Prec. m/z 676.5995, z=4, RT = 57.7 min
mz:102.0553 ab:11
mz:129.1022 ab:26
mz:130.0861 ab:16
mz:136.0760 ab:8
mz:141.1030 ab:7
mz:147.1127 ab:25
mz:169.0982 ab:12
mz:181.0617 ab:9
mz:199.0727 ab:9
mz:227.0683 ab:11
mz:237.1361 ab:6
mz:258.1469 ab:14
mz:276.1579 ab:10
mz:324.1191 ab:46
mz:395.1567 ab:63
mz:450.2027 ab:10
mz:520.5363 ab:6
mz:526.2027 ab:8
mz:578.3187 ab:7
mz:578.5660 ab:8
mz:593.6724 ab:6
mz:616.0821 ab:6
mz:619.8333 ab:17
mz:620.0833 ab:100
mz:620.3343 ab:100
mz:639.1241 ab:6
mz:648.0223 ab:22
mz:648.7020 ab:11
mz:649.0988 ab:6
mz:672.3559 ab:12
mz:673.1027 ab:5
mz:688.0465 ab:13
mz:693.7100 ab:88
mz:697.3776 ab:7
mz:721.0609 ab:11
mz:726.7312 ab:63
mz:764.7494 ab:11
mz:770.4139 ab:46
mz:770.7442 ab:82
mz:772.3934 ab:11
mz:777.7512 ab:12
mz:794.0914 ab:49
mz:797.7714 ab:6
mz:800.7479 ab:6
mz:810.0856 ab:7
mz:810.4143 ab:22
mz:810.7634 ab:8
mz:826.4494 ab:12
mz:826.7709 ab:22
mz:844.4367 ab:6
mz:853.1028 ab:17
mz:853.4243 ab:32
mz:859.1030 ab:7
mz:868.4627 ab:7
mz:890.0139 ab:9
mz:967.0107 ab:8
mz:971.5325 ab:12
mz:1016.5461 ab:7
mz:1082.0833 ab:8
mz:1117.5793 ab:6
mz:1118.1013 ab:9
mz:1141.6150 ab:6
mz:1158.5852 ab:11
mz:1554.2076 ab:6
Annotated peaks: y1 +K = 147.1127; y2 +E = 276.1579; y14++ = 890.0139; y14+++ = 593.6724; y15++ +Y = 971.5325; y15+++ = 648.0223; y16+++ +H = 693.7100; y17+++ +V = 726.7312; y18+++ +M = 770.4139; y19+++ +A = 794.0914; y20+++ +P = 826.4494; y20++++ = 620.0833; b2 +[-17.0265]-QD = 227.0683; b3 +P = 324.1191; b4 +A = 395.1567; b5 +M = 526.2027; b19+++ = 772.3934; b20+++ +L = 810.0856; b21+++ +E = 853.1028; y1-H2O = 129.1022; y1-NH3 = 130.0861; y2-H2O = 258.1469; a2 = 199.0727; internal PA-CO = 141.1030; internal PA = 169.0982; internal VH = 237.1361; immonium E = 102.0553; immonium Y = 136.0760; y20++++ isotope = 620.3343; y18+++ isotope = 770.7442
Shortlist:
  [-17.0265]-QDPAMVHYIYQRFRVLEQGLEK [90%]
Formula: C123H187N33O34S
Calculated monoisotopic mass: 2702.3639 Da
Backbone bonds with an ion: 10 of 21
From protein: Olfactomedin-like protein 1 (OLFML1, Q6UWY5)
Position in protein: 27-48
Order taken from the database: Q1-D2, I9-G19

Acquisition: The sample was sourced from Homo sapiens. The data were collected using HCD fragmentation.